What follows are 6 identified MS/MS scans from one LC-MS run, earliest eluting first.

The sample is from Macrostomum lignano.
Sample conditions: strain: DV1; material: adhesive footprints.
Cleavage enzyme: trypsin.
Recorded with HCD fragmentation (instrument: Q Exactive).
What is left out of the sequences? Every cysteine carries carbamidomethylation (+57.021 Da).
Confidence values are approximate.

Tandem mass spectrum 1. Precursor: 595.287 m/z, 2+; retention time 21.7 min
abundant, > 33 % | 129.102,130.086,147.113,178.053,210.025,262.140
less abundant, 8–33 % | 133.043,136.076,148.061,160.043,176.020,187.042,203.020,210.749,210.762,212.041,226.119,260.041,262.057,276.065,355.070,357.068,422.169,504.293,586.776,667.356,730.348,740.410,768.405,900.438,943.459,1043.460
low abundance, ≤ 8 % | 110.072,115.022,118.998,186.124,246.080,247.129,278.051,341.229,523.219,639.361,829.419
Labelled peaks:
129.102 y1-H2O
130.086 y1-NH3
133.043 immonium C(cam)
136.076 immonium Y
147.113 y1
262.140 y2
341.229 b3
422.169 y3
504.293 b4
523.219 y4
586.776 parent-NH3^2
639.361 a5
667.356 b5
740.410 a6
768.405 b6
1043.460 b8
Sequences that fit: {"RIAYYTCDK": "99%"}
Formula: C52H80N14O16S

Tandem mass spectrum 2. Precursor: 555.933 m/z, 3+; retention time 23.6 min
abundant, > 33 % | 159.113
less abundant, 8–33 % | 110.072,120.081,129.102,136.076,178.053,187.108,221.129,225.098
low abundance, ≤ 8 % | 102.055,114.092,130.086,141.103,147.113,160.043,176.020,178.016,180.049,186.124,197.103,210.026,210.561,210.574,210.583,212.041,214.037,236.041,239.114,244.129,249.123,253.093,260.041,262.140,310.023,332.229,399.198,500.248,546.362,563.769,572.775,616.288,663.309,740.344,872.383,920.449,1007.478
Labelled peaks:
110.072 immonium H
120.081 immonium F
129.102 y1-H2O
130.086 y1-NH3
136.076 immonium Y
147.113 y1
159.113 a2
187.108 b2
197.103 int SH-CO
221.129 int TF-CO
225.098 int SH
239.114 int TH
244.129 y2-H2O
249.123 int TF
253.093 int HD
262.140 y2
399.198 y3
500.248 y4
563.769 y10-H2O^2
572.775 y10^2
616.288 y11^2
663.309 y5
740.344 y13^2
872.383 b9-H2O
920.449 y8
1007.478 y9
Sequences that fit: {"SVTFSHSSGLYTHDK": "99%"}
Formula: C73H108N20O25
From protein: VWFA domain-containing protein (BOX15_Mlig022224g1, A0A267GJ37)
Species: Macrostomum lignano

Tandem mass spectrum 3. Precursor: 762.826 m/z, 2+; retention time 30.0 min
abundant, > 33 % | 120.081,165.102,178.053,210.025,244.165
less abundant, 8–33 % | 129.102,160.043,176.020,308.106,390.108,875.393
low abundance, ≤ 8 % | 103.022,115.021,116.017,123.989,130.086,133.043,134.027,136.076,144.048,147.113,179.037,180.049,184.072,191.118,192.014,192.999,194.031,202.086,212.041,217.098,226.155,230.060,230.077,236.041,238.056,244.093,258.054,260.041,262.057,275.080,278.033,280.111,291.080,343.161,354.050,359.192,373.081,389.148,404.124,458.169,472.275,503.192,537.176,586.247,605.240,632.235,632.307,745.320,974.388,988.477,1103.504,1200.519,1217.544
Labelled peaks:
120.081 immonium F
129.102 y1-H2O
130.086 y1-NH3
133.043 immonium C(cam)
147.113 y1
226.155 y2-H2O
244.165 y2
280.111 a2
308.106 b2
343.161 int NDI
359.192 y3
389.148 int CLD
390.108 int CND
404.124 int NEC
472.275 y4
503.192 int CNDI
537.176 b4
632.307 y5
875.393 y7
988.477 y8
1103.504 y9
1200.519 y10-NH3
1217.544 y10
Sequences that fit: {"FCNDINECLDPK": "99%"}
Formula: C63H97N17O23S2

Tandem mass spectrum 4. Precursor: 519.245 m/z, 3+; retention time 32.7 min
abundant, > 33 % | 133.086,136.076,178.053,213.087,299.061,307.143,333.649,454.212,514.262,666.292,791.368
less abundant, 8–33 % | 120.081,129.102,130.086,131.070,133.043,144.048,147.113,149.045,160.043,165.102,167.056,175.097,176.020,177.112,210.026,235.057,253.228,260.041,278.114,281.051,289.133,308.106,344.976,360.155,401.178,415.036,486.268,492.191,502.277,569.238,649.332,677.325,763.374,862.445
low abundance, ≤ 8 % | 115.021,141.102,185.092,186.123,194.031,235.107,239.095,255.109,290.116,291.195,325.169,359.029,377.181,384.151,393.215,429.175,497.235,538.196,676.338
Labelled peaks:
120.081 immonium F
129.102 y1-H2O
130.086 y1-NH3
133.043 immonium C(cam)
136.076 immonium Y
147.113 y1
185.092 int PD-CO
213.087 int PD
255.109 b2-NH3
278.114 int YN
289.133 y2-H2O
290.116 y2-NH3
307.143 y2
308.106 int FC
333.649 y5^2
360.155 int PDF
377.181 int YNV
384.151 b3-NH3
401.178 b3
454.212 y3
486.268 a4
497.235 b4-NH3
514.262 b4
569.238 y4
649.332 a5
666.292 y5
677.325 b5
763.374 a6
791.368 b6
Sequences that fit: {"DRELYNVPDFCK": "99%"}
Formula: C68H102N18O22S

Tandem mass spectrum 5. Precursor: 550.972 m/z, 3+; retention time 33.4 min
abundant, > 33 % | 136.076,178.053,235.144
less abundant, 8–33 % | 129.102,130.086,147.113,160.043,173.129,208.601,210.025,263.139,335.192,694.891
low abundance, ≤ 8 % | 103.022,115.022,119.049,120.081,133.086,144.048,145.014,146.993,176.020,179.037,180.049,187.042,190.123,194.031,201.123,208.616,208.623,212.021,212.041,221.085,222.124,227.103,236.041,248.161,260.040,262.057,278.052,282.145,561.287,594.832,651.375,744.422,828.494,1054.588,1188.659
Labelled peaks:
129.102 y1-H2O
130.086 y1-NH3
136.076 immonium Y
147.113 y1
173.129 int SI-CO
201.123 int SI
227.103 int PE
235.144 a2
248.161 y2
263.139 b2
335.192 y3
561.287 y5
594.832 y11^2
651.375 y12^2
694.891 y13^2
744.422 y14^2
1188.659 y11
Sequences that fit: {"YVSISSLRIAPESTK": "99%"}
Formula: C73H123N19O24
From protein: VWFD domain-containing protein (BOX15_Mlig026350g1, A0A267GUZ7)
Species: Macrostomum lignano

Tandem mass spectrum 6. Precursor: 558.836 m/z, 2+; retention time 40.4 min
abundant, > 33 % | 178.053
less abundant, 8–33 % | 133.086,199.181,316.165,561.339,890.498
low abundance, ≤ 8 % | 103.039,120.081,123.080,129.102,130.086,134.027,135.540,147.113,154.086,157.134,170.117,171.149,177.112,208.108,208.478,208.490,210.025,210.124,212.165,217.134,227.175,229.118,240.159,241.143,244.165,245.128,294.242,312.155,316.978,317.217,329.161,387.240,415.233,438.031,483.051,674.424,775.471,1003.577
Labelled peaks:
120.081 immonium F
129.102 y1-H2O
130.086 y1-NH3
147.113 y1
199.181 a2
227.175 b2
316.165 int PFA
317.217 y3
415.233 int PFAV
561.339 y5
674.424 y6
775.471 y7
890.498 y8
1003.577 y9
Sequences that fit: {"LLDTLPFAVK": "99%"}
Formula: C54H89N11O14